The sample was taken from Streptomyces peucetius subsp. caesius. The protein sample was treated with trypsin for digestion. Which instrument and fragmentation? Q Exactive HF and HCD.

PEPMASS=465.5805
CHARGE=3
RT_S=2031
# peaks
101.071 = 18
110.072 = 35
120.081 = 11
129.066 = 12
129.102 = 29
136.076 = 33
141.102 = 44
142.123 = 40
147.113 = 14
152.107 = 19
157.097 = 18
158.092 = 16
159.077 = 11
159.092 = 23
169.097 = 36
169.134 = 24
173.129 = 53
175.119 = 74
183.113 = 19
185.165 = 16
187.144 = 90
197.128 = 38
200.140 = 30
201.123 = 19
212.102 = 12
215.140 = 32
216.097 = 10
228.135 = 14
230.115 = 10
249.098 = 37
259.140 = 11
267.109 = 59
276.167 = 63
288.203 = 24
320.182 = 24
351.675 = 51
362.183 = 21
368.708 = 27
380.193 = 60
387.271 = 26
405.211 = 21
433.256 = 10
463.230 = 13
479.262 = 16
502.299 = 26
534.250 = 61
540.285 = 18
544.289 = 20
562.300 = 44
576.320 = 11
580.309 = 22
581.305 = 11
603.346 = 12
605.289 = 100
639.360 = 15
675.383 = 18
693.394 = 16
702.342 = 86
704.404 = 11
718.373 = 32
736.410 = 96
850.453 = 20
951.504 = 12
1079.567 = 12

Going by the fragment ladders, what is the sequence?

The precursor has m/z 465.5805 and charge 3+, which gives a neutral mass of 1393.720 Da.

Start at 19.018 (water plus a proton) and follow the y series from the C-terminus:
y1 175.119: +156.101 = R
y2 276.167: +101.048 = T
y3 405.211: +129.044 = E
y4 534.250: +129.039 = E
y5 605.289: +71.039 = A
y6 702.342: +97.053 = P
From the final y ion to the whole peptide (MH+): 692.38 = residues left unassigned

For the b series, read from the N-terminus and start from a proton (1.007):
b2 267.109: +266.102 = a gap consistent with E + H
b3 380.193: +113.084 = L/I
b4 479.262: +99.069 = V
b5 580.309: +101.047 = T
b6 693.394: +113.085 = L/I

Combined: [266.102]LVTLPAEETR. These steps give only the mass of each gap. Read L as L or I.

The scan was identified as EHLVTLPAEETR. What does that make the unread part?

266.102 = EH (calculated 266.102)
Its calculated mass is 1393.720 Da, and the precursor gives 1393.720.

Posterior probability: 0.99
Annotation:
- y5, 605.289
- y6, 702.342
- y1, 175.119
- y2, 276.167
- y4, 534.250
- b3, 380.193
- b2, 267.109
- internal VT-CO, 173.129
- y6^2+, 351.675
- internal PA-CO, 141.102
- b5-H2O, 562.300
- b2-H2O, 249.098
- internal PA, 169.097
- immonium H, 110.072
- b5, 580.309
- y3, 405.211
- b3-H2O, 362.183
- internal VT, 201.123
- internal VT-H2O, 183.113
- b6-H2O, 675.383
- b4, 479.262
- b6, 693.394
- y1-NH3, 158.092
- y2-NH3, 259.140
Probable co-eluting peptide: LTVGATNPHDVLR (3+), giving b2 215.140, y2 288.203, y3 387.271, y4 502.299, y5 639.360, y6 736.410, y7 850.453, y8 951.504, y10 1079.567